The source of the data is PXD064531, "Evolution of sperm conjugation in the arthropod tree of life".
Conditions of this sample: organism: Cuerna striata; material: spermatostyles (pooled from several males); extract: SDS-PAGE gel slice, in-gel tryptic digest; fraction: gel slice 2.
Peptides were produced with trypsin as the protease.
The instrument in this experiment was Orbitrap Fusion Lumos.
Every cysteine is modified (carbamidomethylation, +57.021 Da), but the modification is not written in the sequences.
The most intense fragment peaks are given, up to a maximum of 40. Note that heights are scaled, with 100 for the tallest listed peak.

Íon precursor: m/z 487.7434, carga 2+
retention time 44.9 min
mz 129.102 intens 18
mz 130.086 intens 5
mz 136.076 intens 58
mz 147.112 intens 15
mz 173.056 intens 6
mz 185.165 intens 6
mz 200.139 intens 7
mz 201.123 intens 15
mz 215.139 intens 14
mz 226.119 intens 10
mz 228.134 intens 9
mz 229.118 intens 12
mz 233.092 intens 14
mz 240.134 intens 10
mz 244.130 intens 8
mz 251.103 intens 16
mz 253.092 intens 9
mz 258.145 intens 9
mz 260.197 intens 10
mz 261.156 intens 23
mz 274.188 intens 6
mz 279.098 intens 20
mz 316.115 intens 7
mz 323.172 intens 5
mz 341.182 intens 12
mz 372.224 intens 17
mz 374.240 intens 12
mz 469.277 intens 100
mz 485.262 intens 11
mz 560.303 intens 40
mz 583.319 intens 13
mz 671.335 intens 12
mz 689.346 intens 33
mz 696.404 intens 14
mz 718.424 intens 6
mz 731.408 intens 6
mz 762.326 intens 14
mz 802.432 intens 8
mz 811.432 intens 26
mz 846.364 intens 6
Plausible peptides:
1) GDLEADINK, probability 0.99
Modified residues: none
Formula: C40H67N11O17
Calculated mass: 973.4716 Da
Intensity explained: 30%
Bond coverage: 6 of 8
Residues whose order the peaks leave open: G1-D2, A5-D6
Peak labels: y1 (147.11); y2 (261.16); y3 (374.24); y5 (560.30); y6 (689.35); y7 (802.43); b2 (173.06); y1-H2O (129.10); y1-NH3 (130.09); y2-NH3 (244.13); y6-H2O (671.34); a3 (258.15); internal EAD (316.12)
Likely interfering peptide: YDLNPPQK (2+), giving b2 (279.10); y3 (372.22); y4 (469.28); y5 (583.32); y6 (696.40); y7 (811.43)